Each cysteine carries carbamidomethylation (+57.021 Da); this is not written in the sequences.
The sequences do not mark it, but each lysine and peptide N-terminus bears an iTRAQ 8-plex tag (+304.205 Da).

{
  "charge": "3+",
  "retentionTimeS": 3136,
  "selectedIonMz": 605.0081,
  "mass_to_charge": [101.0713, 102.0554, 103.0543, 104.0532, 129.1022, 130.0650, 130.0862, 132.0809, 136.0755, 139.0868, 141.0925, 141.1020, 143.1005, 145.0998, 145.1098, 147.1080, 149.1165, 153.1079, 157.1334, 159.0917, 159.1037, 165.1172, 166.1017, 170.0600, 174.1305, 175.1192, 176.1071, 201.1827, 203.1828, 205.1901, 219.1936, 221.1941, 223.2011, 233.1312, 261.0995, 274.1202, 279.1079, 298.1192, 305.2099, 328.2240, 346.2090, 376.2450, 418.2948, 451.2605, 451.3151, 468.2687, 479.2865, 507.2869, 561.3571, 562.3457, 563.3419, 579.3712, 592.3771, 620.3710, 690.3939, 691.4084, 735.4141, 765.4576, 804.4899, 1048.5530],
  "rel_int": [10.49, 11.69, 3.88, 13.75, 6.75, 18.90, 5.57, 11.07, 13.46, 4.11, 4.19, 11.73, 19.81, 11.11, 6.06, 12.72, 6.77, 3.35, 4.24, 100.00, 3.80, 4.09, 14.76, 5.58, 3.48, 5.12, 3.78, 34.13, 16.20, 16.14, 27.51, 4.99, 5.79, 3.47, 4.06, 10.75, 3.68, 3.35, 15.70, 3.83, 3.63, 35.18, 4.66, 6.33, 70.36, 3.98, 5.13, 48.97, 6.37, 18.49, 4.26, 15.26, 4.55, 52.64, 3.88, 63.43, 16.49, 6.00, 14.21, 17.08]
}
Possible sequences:
1. AMLAIEDWQK [99%]
Precursor mass error: -2.2 ppm
Matched intensity: 58%
Cleavages seen: 8 of 9
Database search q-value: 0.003
Neutral mass: 1812.002 Da
Order not fixed by the main ion series: E6-D7
Assignments: 451.3151 is y1, 579.3712 is y2, 765.4576 is y3, 376.2450 is b1, 507.2869 is b2, 620.3710 is b3, 691.4084 is b4, 804.4899 is b5, 1048.5530 is b7, 562.3457 is y2-NH3, 479.2865 is a2, 592.3771 is a3, 101.0713 is imm(Q), 102.0554 is imm(E), 104.0532 is imm(M), 159.0917 is imm(W), 305.2099 is whole tag

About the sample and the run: Digest: trypsin. Run on Q Exactive.